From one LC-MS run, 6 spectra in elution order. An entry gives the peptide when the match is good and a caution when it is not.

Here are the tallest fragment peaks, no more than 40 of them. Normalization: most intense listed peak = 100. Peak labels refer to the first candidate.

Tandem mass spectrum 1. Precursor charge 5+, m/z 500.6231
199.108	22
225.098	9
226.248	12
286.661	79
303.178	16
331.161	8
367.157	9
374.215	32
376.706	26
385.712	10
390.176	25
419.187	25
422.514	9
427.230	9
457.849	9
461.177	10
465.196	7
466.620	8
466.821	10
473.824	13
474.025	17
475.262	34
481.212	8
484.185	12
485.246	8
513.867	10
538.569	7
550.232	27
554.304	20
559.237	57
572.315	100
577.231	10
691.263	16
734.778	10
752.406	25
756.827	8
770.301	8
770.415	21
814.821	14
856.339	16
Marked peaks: 199.108 (int(TP)); 225.098 (b(2)); 286.661 (y(6)^2); 303.178 (y(3)); 331.161 (int(SAAT)); 374.215 (y(4)); 376.706 (y(8)-H2O^2); 385.712 (y(8)^2); 427.230 (y(9)-H2O^2); 465.196 (b(8)-H3PO4^2); 475.262 (y(5)); 554.304 (y(6)-H2O); 559.237 (b(10)-H3PO4^2); 572.315 (y(6)); 577.231 (b(16)^3); 691.263 (b(12)-H2O^2); 734.778 (b(13)-H2O^2); 752.406 (y(8)-H2O); 770.301 (b(14)-H2O^2); 770.415 (y(8)); 814.821 (b(15)^2); 856.339 (b(16)-H2O^2)
Best match: HSHHHHS[+79.9663]SSTPSSAATPTPTAGAR
Est. probability: 30%
Lower-ranked matches: HSHHHHSS[+79.9663]STPSSAATPTPTAGAR - 20%; HS[+79.9663]HHHHSSSTPSSAATPTPTAGAR - 10%; HSHHHHSSST[+79.9663]PSSAATPTPTAGAR - 10%

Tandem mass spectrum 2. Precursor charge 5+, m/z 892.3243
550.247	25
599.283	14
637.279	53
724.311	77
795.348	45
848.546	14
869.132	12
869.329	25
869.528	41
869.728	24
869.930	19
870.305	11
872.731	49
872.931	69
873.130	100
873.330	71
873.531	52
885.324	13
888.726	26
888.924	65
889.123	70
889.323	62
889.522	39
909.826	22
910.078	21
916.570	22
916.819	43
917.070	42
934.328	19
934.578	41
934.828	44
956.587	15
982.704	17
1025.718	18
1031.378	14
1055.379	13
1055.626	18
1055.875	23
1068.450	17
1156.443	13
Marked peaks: 550.247 (y(5)); 599.283 (b(5)); 637.279 (y(6)); 724.311 (y(7)); 795.348 (y(8)); 872.731 (p-H3PO4^5); 872.931 (p-H3PO4^5 isotope); 873.130 (p-H3PO4^5 2nd isotope); 873.330 (p-H3PO4^5 3rd isotope); 888.726 (p-H2O^5); 888.924 (p-NH3^5); 889.123 (p-NH3^5 isotope); 889.323 (p-NH3^5 2nd isotope); 889.522 (p-NH3^5 3rd isotope); 982.704 (y(26)^3); 1025.718 (y(27)^3); 1068.450 (y(11)); 1156.443 (b(10)-H3PO4)
Best match: [-17.0265]-QKPFDEDDS[+79.9663]EEEDDNNHHC[+57.0215]DHNHEHSESGEASSSNDSK
Est. probability: 35%
Lower-ranked matches: [-17.0265]-QKPFDEDDSEEEDDNNHHC[+57.0215]DHNHEHS[+79.9663]ESGEASSSNDSK - 20%

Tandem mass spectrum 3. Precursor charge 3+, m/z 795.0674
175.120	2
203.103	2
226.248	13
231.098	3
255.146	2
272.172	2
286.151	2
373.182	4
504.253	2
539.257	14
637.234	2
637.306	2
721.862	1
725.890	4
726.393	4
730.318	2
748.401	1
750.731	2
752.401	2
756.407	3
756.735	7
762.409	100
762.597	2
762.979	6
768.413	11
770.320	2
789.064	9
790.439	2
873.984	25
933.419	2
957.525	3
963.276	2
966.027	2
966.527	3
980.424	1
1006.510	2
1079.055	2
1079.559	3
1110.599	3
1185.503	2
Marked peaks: 175.120 (y(1)); 255.146 (y(2)-NH3); 272.172 (y(2)); 286.151 (b(2)); 373.182 (b(3)); 539.257 (b(5)-H3PO4); 637.234 (b(5)); 637.306 (b(11)^2); 725.890 (y(13)^2); 726.393 (y(13)^2 isotope); 762.409 (p-H3PO4^3); 789.064 (p-H2O^3); 873.984 (y(16)^2); 933.419 (b(8)); 1110.599 (y(10))
Best match: RESPS[+79.9663]PAKPSRPSPSQQTIPR
Est. probability: 80%
Lower-ranked matches: RES[+79.9663]PSPAKPSRPSPSQQTIPR - 10%

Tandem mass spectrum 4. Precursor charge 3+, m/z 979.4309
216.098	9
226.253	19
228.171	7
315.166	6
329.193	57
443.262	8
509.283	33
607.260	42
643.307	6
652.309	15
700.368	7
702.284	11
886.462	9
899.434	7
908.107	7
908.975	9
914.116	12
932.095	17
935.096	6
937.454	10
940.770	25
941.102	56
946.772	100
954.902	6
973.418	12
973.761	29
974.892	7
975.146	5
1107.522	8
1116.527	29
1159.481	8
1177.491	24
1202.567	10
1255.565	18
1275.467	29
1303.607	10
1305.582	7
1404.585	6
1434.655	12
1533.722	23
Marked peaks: 216.098 (int(SQ)); 228.171 (int(VK)); 315.166 (int(SQV)); 329.193 (y(3)); 443.262 (b(4)); 509.283 (y(5)-H3PO4); 607.260 (y(5)); 643.307 (b(12)-H2O^2); 652.309 (b(12)^2); 700.368 (b(6)); 702.284 (y(12)^2); 886.462 (b(8)); 937.454 (b(17)^2); 946.772 (p-H3PO4^3); 973.418 (p-H2O^3); 973.761 (p-NH3^3); 1116.527 (b(21)-H3PO4^2); 1177.491 (y(11)-H3PO4); 1202.567 (b(11)); 1255.565 (b(23)-H3PO4^2); 1275.467 (y(11)); 1303.607 (b(12)); 1305.582 (y(12)-H3PO4); 1404.585 (y(25)^2); 1434.655 (b(13)); 1533.722 (b(14))
Best match: KSQVQESVSNDTMVKPDSSTT[+79.9663]PT[+79.9663]PGR
Est. probability: 45%
Lower-ranked matches: KSQVQESVSNDTMVKPDSS[+79.9663]TTPT[+79.9663]PGR - 20%; KSQVQESVSNDTMVKPDS[+79.9663]STTPT[+79.9663]PGR - 20%; KSQVQESVSNDTMVKPDSST[+79.9663]TPT[+79.9663]PGR - 5%

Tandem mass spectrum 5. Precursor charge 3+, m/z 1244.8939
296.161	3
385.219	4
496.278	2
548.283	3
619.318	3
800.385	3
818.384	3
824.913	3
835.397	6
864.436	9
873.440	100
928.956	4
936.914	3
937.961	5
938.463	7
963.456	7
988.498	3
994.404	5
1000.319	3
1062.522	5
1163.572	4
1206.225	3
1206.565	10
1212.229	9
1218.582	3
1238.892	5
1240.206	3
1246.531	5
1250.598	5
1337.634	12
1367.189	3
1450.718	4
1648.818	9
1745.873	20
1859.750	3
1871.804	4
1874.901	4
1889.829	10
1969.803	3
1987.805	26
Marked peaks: 296.161 (int(PPT)); 385.219 (y(3)); 496.278 (int(PPTLS)); 548.283 (y(4)); 619.318 (y(5)); 824.913 (y(15)^2); 835.397 (y(7)); 864.436 (y(16)-H2O^2); 873.440 (y(16)^2); 928.956 (y(17)-H2O^2); 937.961 (y(17)^2); 938.463 (y(17)^2 isotope); 963.456 (y(8)); 994.404 (b(19)^2); 1000.319 (b(9)); 1062.522 (y(9)); 1163.572 (y(10)); 1212.229 (p-H3PO4^3); 1238.892 (p-H2O^3); 1250.598 (y(11)); 1337.634 (y(12)); 1367.189 (y(26)^2); 1450.718 (y(13)); 1648.818 (y(15)); 1745.873 (y(16)); 1874.901 (y(17)); 1889.829 (b(19)-H3PO4); 1969.803 (b(19)-H2O); 1987.805 (b(19))
Best match: TAGETS[+79.9663]EEDGLKTDASSVEPPTLSSTVQSEAYHTK
Est. probability: 40%
Lower-ranked matches: T[+79.9663]AGETSEEDGLKTDASSVEPPTLSSTVQSEAYHTK - 20%; TAGET[+79.9663]SEEDGLKTDASSVEPPTLSSTVQSEAYHTK - 20%

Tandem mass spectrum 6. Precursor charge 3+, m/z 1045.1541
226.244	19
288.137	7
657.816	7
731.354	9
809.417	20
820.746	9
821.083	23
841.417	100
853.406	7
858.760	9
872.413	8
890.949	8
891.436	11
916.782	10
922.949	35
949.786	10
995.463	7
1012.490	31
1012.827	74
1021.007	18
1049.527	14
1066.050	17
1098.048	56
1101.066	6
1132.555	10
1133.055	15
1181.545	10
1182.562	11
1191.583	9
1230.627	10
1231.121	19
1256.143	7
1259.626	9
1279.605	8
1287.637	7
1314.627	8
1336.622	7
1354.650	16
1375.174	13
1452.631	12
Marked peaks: 288.137 (b(3)); 657.816 (y(14)^2); 731.354 (y(7)); 809.417 (y(18)-CH4SO^2); 841.417 (y(18)^2); 890.949 (y(19)-CH4SO^2); 922.949 (y(19)^2); 995.463 (b(12)-H3PO4); 1012.490 (p-H3PO4^3); 1012.827 (p-H3PO4^3 isotope); 1021.007 (y(21)^2); 1049.527 (y(22)^2); 1066.050 (y(23)-CH4SO^2); 1098.048 (y(23)^2); 1132.555 (y(24)-H3PO4^2); 1133.055 (y(24)-H3PO4^2 isotope); 1181.545 (y(24)^2); 1191.583 (b(14)-H3PO4); 1230.627 (y(26)-H3PO4^2); 1231.121 (y(26)-H3PO4^2 isotope); 1279.605 (y(26)^2); 1287.637 (y(28)-H3PO4^2); 1314.627 (y(14)); 1336.622 (y(28)^2); 1354.650 (b(15)-H3PO4); 1452.631 (b(15))
Best match: GMVSSGGPVS[+79.9663]PGPVYPGGRPGAGGLMPGM[+15.9949]PGTR
Est. probability: 80%
Lower-ranked matches: GMVSSGGPVS[+79.9663]PGPVYPGGRPGAGGLM[+15.9949]PGMPGTR - 5%

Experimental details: Sample: Arabidopsis thaliana. Sample details: strain: Col-0; genotype: wild type; material: shoot; treatment: abscisic acid (ABA); dose: 50 µM; time: 90 min; extract: phosphopeptide enrichment (HAMMOC). Digested with trypsin. The spectra come from Q Exactive, and fragmentation was by HCD.